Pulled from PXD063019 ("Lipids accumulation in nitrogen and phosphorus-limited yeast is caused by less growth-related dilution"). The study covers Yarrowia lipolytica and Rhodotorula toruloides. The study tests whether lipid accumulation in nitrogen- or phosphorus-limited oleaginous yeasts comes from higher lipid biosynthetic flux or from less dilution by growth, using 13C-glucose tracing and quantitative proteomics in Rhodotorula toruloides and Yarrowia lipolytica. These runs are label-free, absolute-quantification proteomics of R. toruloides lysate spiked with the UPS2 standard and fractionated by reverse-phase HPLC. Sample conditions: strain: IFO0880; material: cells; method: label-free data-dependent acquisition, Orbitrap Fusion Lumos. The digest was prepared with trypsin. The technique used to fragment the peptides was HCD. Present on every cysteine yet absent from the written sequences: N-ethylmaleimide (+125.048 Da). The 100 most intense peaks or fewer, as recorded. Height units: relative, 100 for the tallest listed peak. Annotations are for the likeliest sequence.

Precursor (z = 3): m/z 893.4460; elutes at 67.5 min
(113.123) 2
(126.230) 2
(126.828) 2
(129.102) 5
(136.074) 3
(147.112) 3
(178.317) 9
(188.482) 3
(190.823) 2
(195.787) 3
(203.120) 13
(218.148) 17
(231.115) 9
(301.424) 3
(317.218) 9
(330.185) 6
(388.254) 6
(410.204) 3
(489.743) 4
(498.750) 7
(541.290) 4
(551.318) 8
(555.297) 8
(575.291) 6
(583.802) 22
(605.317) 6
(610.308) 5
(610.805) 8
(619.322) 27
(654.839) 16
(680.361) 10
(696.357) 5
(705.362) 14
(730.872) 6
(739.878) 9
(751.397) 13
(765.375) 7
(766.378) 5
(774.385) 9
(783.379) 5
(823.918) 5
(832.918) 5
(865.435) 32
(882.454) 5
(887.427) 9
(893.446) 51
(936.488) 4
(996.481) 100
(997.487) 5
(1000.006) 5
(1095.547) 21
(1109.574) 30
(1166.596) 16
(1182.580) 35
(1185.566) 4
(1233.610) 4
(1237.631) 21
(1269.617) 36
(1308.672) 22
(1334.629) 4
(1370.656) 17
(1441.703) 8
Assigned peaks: 129.102 is y1-H2O+ | 136.074 is immonium Y | 147.112 is y1+ | 203.120 is a2+ | 218.148 is y2+ | 231.115 is b2+ | 317.218 is y3+ | 330.185 is b3+ | 388.254 is y4+ | 489.743 is b9-H2O++ | 498.750 is b9++ | 551.318 is y5+ | 555.297 is b10++ | 575.291 is b11-NH3++ | 583.802 is b11++ | 610.308 is b12-H2O++ | 610.805 is b12-NH3++ | 619.322 is b12++ | 654.839 is b13++ | 680.361 is y6+ | 696.357 is b14-H2O++ | 705.362 is b14++ | 739.878 is b15-H2O++ | 751.397 is y7+ | 783.379 is b16-H2O++ | 832.918 is b17-H2O++ | 865.435 is y8+ | 882.454 is b8+ | 893.446 is precursor+++ | 996.481 is b9+ | 997.487 is b9+ 13C | 1095.547 is y10+ | 1109.574 is b10+ | 1166.596 is b11+ | 1182.580 is y11+ | 1237.631 is b12+ | 1269.617 is y12+ | 1308.672 is b13+ | 1370.656 is y13+ | 1441.703 is y14+
Best candidate: MVVLSHNTNIGAATSSVMNAEYAVAK
Posterior probability: 99%
Mass error: -1.6 ppm; Intensity explained: 86%; Cleavages seen: 19 of 25; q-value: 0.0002; Protein match: Aspartate-semialdehyde dehydrogenase (FGENESH: predicted gene_12.232, A0A0K3CSP2); Position in protein: 335-360; Protein's organism: Rhodotorula toruloides; Order not shown by the fragments: M1-V2, L4-T8, V17-M18